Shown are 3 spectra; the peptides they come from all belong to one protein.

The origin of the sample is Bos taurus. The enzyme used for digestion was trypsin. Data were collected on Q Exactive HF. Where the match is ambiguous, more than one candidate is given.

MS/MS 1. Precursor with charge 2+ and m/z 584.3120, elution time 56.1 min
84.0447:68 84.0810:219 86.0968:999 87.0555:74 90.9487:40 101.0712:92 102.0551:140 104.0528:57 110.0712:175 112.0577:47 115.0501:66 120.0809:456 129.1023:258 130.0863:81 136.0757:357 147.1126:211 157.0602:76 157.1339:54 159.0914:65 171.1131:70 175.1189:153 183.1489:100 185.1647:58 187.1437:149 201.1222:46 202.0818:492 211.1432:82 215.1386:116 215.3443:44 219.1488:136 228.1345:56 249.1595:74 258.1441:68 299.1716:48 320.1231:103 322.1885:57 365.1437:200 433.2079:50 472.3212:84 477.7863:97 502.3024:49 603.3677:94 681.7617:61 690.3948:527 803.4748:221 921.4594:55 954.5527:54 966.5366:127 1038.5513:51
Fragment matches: y1 = 175.1189; y4 = 472.3212; y5 = 603.3677; y6 = 690.3948; y7 = 803.4748; y8 = 966.5366; b2 = 202.0818; b3 = 365.1437; int(LS) = 201.1222; immonium L/I = 86.0968; immonium N = 87.0555; immonium M = 104.0528; immonium Y = 136.0757
Putative IDs:
- SNYLSMVVVR, very strong

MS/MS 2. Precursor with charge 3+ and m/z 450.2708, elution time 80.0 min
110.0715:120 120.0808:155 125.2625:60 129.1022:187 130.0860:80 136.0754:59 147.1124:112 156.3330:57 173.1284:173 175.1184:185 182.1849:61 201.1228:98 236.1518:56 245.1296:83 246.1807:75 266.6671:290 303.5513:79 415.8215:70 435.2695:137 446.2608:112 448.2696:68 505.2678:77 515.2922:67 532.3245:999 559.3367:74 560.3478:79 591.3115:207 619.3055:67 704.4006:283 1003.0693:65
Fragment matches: y1 = 175.1184; y3 = 435.2695; y4 = 532.3245; y4^2+ = 266.6671; b5 = 591.3115; b6 = 704.4006; y4-NH3 = 515.2922; int(PF) = 245.1296; int(YLDL) = 505.2678; immonium F = 120.0808; immonium Y = 136.0754
Putative IDs:
- KAYLDLLPFIR, very strong

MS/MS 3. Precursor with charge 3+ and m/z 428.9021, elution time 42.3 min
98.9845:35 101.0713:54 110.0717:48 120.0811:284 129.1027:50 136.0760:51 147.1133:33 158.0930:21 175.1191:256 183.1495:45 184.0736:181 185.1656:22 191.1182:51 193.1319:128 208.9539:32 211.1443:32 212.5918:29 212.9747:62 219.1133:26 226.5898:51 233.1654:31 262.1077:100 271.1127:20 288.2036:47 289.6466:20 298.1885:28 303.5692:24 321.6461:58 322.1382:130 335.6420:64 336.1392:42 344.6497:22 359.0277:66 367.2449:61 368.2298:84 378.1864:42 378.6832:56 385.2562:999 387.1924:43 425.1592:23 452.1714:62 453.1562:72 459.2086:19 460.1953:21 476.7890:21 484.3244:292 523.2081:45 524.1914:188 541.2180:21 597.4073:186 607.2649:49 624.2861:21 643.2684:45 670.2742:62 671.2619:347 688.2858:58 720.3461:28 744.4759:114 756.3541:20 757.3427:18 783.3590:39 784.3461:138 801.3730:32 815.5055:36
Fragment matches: y1 = 175.1191; y2 = 288.2036; y3 = 385.2562; y3^2+ = 193.1319; y4 = 484.3244; y5 = 597.4073; y6 = 744.4759; y7 = 815.5055; y8^2+ = 476.7890; b5 = 541.2180; b5^2+ = 271.1127; b6 = 688.2858; b6^2+ = 344.6497; b7 = 801.3730; y3-H2O = 367.2449; y3-NH3 = 368.2298; b4-H2O = 452.1714; b4-NH3 = 453.1562; b4-H2O^2+ = 226.5898; b5-H2O = 523.2081; b5-NH3 = 524.1914; b5-H2O^2+ = 262.1077; b6-CH4SO = 624.2861; b6-H2O = 670.2742; b6-NH3 = 671.2619; b6-H2O^2+ = 335.6420; b7-H2O = 783.3590; b7-NH3 = 784.3461; a1 = 101.0713; a2 = 158.0930; int(PI-CO) = 183.1495; int(AF-CO) = 191.1182; int(PI) = 211.1443; int(AF) = 219.1133; immonium H = 110.0717; immonium F = 120.0811
Putative IDs:
- QGM[Oxidation]HAFIVPIR, very strong

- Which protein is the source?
  Acyl-coenzyme A oxidase (ACOX2, A0AAA9TCA5).

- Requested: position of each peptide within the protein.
  QGMHAFIVPIR (216-226), SNYLSMVVVR (289-298), KAYLDLLPFIR (608-618).

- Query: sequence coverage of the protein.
  Residues covered: 32; residues in the protein: 682; coverage: 5%.